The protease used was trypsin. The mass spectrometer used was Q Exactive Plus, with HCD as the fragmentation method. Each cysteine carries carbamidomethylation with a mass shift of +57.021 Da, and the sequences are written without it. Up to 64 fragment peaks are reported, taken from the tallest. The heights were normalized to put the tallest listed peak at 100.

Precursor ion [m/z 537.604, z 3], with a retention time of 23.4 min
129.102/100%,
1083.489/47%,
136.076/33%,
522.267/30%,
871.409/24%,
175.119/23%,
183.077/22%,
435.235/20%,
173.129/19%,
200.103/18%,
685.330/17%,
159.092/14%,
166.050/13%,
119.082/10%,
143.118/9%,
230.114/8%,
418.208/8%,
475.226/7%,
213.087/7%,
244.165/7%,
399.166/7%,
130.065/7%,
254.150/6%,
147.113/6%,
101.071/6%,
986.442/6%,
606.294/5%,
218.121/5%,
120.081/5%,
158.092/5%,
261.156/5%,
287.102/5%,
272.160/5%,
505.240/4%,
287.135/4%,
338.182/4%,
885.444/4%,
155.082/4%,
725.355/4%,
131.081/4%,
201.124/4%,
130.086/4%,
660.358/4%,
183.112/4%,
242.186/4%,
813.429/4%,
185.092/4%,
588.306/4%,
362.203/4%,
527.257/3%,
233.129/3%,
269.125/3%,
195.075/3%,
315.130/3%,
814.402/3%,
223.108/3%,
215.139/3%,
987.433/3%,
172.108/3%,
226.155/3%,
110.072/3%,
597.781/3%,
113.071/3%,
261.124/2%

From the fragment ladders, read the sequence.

The 3+ precursor ion, m/z 537.604, has neutral mass 1609.790 Da.

y ladder (C-terminus first), start = water + proton (19.018):
y1 175.119: +156.101 = R
y2 338.182: +163.063 = Y
y3 435.235: +97.053 = P
y4 522.267: +87.032 = S
y5 685.330: +163.063 = Y
y6 871.409: +186.079 = W
y7 986.442: +115.033 = D
y8 1083.489: +97.047 = P
The last y ion falls 527.31 short of MH+, which corresponds to unidentified residues

b series | from N-terminus | start H+ (1.007):
b2 200.103: +199.096 = tentatively A + Q, order unknown
b3 287.135: +87.032 = S

Given the precursor mass, the b ion at 287.135 and the y ion at 1083.489 break bonds that are 241.18 apart: tentatively K + L/I, order unknown

From these steps alone: {199.096}S{241.18}PDWYSPYR.

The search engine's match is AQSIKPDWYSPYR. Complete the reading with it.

199.096 = AQ (calculated 199.096)
241.18 = IK (calculated 241.179)
The whole peptide comes to 1609.789 Da, against 1609.790 measured.

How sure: 99%
Fragment assignments: 175.119 y1 | 338.182 y2 | 435.235 y3 | 218.121 y3^2 | 522.267 y4 | 685.330 y5 | 871.409 y6 | 986.442 y7 | 1083.489 y8 | 606.294 y9^2 | 200.103 b2 | 287.135 b3 | 158.092 y1-17 | 418.208 y3-17 | 505.240 y4-17 | 597.781 y9-17^2 | 183.077 b2-17 | 269.125 b3-18 | 172.108 a2 | 173.129 internal-SI-28 | 183.112 internal-SI-18 | 185.092 internal-SP | 201.124 internal-SI | 213.087 internal-PD | 226.155 internal-KP | 233.129 internal-PY-28 | 242.186 internal-IK | 261.124 internal-PY | 399.166 internal-PDW | 101.071 Q immonium | 136.076 Y immonium | 159.092 W immonium